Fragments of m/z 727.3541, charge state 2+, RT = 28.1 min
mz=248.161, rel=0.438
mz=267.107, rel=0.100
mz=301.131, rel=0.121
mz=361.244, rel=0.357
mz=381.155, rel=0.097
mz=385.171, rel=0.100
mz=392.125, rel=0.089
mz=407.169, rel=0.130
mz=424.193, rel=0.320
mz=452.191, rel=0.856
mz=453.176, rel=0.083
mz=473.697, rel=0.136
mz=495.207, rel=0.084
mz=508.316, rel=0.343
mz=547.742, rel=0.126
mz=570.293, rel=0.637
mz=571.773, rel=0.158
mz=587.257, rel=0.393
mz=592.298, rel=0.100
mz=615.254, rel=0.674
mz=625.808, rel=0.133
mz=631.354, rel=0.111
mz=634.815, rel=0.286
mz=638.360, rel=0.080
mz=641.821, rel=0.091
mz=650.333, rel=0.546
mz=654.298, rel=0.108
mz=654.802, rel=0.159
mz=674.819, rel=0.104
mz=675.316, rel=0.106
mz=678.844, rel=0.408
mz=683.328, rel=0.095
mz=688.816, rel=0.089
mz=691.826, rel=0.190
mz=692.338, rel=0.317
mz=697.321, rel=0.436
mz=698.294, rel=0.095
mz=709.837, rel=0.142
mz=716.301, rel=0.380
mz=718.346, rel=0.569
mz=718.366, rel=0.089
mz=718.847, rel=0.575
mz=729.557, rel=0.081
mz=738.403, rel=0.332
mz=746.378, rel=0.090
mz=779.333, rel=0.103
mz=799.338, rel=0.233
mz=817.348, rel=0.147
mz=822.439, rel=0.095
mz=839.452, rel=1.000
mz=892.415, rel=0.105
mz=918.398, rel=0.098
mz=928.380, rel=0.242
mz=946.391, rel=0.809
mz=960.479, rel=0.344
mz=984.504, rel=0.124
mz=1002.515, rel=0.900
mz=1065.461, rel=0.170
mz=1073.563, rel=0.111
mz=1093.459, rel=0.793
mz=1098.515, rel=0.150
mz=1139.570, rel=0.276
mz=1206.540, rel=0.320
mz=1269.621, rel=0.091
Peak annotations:
  839.452 y7
  1002.515 y8
  452.191 b4
  946.391 b8
  1093.459 b9
  615.254 b5
  570.293 y9²⁺
  718.847 p-NH3²⁺
  718.346 p-H2O²⁺
  248.161 y2
  587.257 a5
  716.301 b6
  361.244 y3
  508.316 y4
  738.403 y6
  424.193 a4
  1206.540 b10
  634.815 y10²⁺
  1139.570 y9
  928.380 b8-H2O
  799.338 b7-H2O
  691.826 y11²⁺
  1065.461 a9
  654.802 b11²⁺+i
  817.348 b7
  473.697 b8²⁺
  625.808 y10-H2O²⁺
  984.504 y8-H2O
  301.131 internal HY
  654.298 b11²⁺
  267.107 internal EH
  918.398 a8
  683.328 y11-NH3²⁺
  698.294 b6-H2O
  495.207 internal YTTE
Ranked matches:
#1 ANEHYTTEFITK (confident, 99%)
Mods: none
Chemical formula: C65H96N16O22
Calculated monoisotopic mass: 1452.6885 Da
Mass error: +3.5 ppm
Intensity explained: 73%
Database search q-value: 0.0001

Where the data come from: Material from Adineta vaga was analysed. Sample details: material: whole animal soluble protein extract. Proteins were digested with trypsin. The data come from timsTOF Pro.